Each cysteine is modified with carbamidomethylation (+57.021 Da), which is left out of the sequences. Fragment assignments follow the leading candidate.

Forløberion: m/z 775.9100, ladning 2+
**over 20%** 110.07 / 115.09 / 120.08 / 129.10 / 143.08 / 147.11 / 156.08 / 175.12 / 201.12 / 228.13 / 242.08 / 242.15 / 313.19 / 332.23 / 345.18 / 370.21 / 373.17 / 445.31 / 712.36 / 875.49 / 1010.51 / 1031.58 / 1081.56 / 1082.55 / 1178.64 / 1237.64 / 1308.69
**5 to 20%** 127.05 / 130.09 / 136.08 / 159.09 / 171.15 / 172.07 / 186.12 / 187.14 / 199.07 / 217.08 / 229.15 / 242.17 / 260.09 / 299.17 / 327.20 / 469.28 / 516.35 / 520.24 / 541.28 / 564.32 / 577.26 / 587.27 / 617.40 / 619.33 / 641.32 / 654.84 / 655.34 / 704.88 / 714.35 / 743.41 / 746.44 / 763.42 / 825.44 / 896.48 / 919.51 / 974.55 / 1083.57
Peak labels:
147.11	y1+
332.23	y3+
445.31	y4+
516.35	y5+
617.40	y6+
746.44	y7+
875.49	y8+
974.55	y9+
1031.58	y10+
1178.64	y11+
260.09	b2+
373.17	b3+
520.24	b4+
577.26	b5+
129.10	y1-H2O+
130.09	y1-NH3+
242.08	b2-H2O+
345.18	a3+
242.15	int AIG
120.08	imm. F
Top hit: [Carbamyl]-TDIFGVEETAIGKK
How sure: 99%
Competing matches: n/a
Mods: carbamylation on the N-terminus
Formula: C68H111N17O24
Precursor mass error: +4.3 ppm
Bonds covered: 11 of 13
Protein match: Splicing factor 3A subunit 1 (SF3A1, Q15459)
Position in protein: 474-487
Stretches of unproven order: T1-D2, G12-K13

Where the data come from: The origin of the sample is Homo sapiens. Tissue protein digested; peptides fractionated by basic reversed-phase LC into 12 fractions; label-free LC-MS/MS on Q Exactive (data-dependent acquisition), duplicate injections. Experimental condition: material: lung tissue; clinical group: lung squamous cell carcinoma tumor; method: label-free LC-MS/MS, Q Exactive, basic reversed-phase fractionation; fraction: bRPLC fraction 12. Protein cleavage by trypsin. Method used for fragmentation: HCD.